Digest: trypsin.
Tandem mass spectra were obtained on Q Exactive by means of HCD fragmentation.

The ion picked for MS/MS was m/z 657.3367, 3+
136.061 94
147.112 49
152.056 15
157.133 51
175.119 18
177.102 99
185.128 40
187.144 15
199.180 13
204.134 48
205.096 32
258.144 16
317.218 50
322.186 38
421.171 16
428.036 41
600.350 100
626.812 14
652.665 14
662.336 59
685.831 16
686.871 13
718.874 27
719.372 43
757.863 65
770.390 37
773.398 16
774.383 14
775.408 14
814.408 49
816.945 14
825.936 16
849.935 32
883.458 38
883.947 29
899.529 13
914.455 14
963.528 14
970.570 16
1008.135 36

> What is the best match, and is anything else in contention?
GFDTLLAHRPM(+15.99)DPWLGK
Certainty: firm
Other possibilities: none

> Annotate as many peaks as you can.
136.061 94 n/a
147.112 49 y1
152.056 15 n/a
157.133 51 internal LA-CO
175.119 18 n/a
177.102 99 a2
185.128 40 internal LA
187.144 15 n/a
199.180 13 n/a
204.134 48 y2
205.096 32 b2
258.144 16 n/a
317.218 50 y3
322.186 38 internal LAH
421.171 16 b4
428.036 41 n/a
600.350 100 y5
626.812 14 y10(2+)
652.665 14 n/a
662.336 59 y11(2+)
685.831 16 b12(2+)
686.871 13 n/a
718.874 27 y12(2+)
719.372 43 y12(2+) 13C
757.863 65 n/a
770.390 37 n/a
773.398 16 n/a
774.383 14 n/a
775.408 14 y13(2+)
814.408 49 n/a
816.945 14 y14-H2O(2+)
825.936 16 y14(2+)
849.935 32 n/a
883.458 38 y15(2+)
883.947 29 b15(2+)
899.529 13 n/a
914.455 14 n/a
963.528 14 n/a
970.570 16 n/a
1008.135 36 n/a

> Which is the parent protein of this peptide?
Dihydroorotase (CCNA_02526, A0A0H3CAV9), residues 179 to 195.

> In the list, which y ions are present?
y1, y2, y3, y5, y10, y11, y12, y13, y14 and y15.

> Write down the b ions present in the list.
b2, b4, b12 and b15.

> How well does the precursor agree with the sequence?
Error in ppm: +0.1 (calculated m/z 657.3366).